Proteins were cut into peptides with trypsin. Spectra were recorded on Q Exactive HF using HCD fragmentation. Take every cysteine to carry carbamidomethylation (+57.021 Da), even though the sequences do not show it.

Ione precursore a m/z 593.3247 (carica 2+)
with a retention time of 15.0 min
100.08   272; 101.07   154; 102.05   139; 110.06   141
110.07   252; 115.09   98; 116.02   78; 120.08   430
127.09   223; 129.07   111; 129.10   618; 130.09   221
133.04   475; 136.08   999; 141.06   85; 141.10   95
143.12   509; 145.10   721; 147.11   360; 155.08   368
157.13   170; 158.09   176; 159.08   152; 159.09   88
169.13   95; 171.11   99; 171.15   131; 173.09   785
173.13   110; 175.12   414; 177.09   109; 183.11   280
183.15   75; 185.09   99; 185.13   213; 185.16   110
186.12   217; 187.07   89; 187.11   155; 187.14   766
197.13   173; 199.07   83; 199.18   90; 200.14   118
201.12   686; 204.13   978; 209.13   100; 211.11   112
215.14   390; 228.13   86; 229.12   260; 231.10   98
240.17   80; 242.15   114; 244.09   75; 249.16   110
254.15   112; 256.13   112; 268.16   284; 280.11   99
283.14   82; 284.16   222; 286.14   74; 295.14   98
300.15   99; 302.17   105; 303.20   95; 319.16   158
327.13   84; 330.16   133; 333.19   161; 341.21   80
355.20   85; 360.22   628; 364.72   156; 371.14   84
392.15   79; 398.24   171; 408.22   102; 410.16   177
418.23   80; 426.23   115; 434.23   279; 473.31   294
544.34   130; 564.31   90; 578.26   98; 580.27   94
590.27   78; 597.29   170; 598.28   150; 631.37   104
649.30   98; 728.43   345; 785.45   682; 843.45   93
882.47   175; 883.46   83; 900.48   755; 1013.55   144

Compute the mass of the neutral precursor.
That works out to 1184.635 Da: (m/z − 1.00728) × 2.

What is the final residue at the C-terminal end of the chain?
Lysine (K).

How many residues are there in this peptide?
Number of residues: 13.

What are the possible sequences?
1. ATIDGPSALGVGK (very high)

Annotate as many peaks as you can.
y1-H2O at 129.10 | y1-NH3 at 130.09 | a2 at 145.10 | y1 at 147.11 | b2-H2O at 155.08 | b2 at 173.09 | y2-H2O at 186.12 | y2-NH3 at 187.11 | y2 at 204.13 | int ALG at 242.15 | int PSA at 256.13 | b3-H2O at 268.16 | int IDG at 286.14 | y3 at 303.20 | int TID at 330.16 | int ALGV at 341.21 | y4 at 360.22 | y8^2+ at 364.72 | int PSALG at 426.23 | y5 at 473.31 | y6 at 544.34 | y7 at 631.37 | y8 at 728.43 | y9 at 785.45 | y10-H2O at 882.47 | y10 at 900.48

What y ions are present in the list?
y1, y2, y3, y4, y5, y6, y7, y8, y9 and y10.

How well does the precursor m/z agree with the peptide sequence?
The calculated value is m/z 593.3273, and the resulting error is -4.4 ppm.

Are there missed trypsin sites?
It has none.